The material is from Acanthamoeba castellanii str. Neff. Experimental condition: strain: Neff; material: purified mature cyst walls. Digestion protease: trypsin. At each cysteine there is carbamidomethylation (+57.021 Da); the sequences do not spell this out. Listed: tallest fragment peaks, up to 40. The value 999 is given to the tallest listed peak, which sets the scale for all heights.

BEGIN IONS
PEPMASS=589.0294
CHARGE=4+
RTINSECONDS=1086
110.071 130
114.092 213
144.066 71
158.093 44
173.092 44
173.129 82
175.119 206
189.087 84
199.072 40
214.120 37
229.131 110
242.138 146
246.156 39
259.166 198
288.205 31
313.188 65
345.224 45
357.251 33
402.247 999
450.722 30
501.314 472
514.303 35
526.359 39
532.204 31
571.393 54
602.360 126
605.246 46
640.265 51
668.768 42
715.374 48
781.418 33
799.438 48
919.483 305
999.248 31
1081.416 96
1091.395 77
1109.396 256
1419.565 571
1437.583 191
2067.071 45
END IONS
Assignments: -
Call: no confident match
Measured neutral mass: 2352.088 Da